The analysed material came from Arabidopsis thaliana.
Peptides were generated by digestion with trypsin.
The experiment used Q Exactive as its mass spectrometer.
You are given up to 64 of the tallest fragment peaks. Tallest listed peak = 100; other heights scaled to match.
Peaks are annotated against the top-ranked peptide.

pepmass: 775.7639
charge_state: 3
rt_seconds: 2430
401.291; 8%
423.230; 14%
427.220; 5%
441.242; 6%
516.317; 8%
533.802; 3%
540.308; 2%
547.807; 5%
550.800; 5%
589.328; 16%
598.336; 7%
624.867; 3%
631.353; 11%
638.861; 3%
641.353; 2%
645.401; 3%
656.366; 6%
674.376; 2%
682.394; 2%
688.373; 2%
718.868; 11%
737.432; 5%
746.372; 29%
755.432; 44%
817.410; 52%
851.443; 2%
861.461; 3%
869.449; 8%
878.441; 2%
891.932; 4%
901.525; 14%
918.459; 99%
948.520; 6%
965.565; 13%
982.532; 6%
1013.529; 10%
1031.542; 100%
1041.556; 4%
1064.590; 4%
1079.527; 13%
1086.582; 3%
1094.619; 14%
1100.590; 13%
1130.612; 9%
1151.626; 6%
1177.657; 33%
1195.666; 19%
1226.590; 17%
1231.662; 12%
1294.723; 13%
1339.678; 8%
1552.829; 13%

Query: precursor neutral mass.
By the relation M = (m/z − 1.00728) × 3, M is 2324.270 Da.

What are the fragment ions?
401.29 y3 +IIR | 516.32 y4 +D | 746.37 y6 +DD | 817.41 y7 +A | 918.46 y8 +T | 1031.54 y9 +L | 1130.61 y10 +V | 1231.66 y11 +T | 656.37 b6 | 755.43 b7 +V | 965.57 b9 +PL | 1094.62 b10 +E | 547.81 b10++ | 1195.67 b11 +T | 598.34 b11++ | 1294.72 b12 +V | 1013.53 y9-H2O | 1552.83 y14-H2O | 1177.66 b11-H2O | 589.33 b11-H2O++ | 638.86 b12-H2O++ | 427.22 internal PESI | 540.31 internal PLETV

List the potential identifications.
TKPESIVPLETVLTADDDIIR [confident]

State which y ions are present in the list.
y3, y4, y6, y7, y8, y9, y10 and y11.

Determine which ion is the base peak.
m/z 1031.542 is y9: the last 9 residues (LTADDDIIR), charge 1+.

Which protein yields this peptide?
Small ribosomal subunit protein bS6c (RPS6, Q8VY91), residues 175 to 195; number of other genes with the same peptide: 1.

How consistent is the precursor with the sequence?
The computed m/z is 775.7564; the error is therefore +9.6 ppm.